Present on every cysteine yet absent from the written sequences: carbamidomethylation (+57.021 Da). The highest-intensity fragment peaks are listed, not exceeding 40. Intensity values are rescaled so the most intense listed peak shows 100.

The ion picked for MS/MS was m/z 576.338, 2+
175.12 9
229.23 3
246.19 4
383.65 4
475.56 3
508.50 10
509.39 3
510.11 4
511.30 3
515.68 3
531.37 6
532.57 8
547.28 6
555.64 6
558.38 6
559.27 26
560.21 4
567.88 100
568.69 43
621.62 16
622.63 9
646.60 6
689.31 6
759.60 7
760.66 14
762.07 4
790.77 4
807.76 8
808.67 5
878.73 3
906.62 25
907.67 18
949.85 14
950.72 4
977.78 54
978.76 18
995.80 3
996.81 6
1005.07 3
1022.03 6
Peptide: LGGFRLYVAR (high, 98%)
PTMs: none
Chemical formula: C54H86N16O12
Calculated mass: 1150.6611 Da
Share of listed intensity explained: 46%
Residues the ladder does not order: L1-R5
Peaks accounted for:
b9+: 977.78
b8+: 906.62
b8+ M+1: 907.67
b9+ M+1: 978.76
y5+: 621.62
a9+: 949.85
y6-NH3+: 760.66
y4+: 508.50
y1+: 175.12
b7+: 807.76
y6-H2O+: 759.60
b5+: 531.37
b7+ M+1: 808.67
y2+: 246.19
b7-NH3+: 790.77
y2-NH3+: 229.23
a8+: 878.73
y4+ M+1: 509.39

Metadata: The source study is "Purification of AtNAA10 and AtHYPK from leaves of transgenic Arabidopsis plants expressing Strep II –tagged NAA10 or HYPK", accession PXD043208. The origin of the sample is Arabidopsis thaliana. Sample conditions: material: leaf; time: 6 weeks after germination; medium: soil, short-day; extract: Strep-Tactin XT affinity pull-down eluate. Peptides were generated by digestion with trypsin. Instrument: Q Exactive HF (fragmentation by CID). Low-resolution MS/MS; allow 0.5 m/z on fragment masses.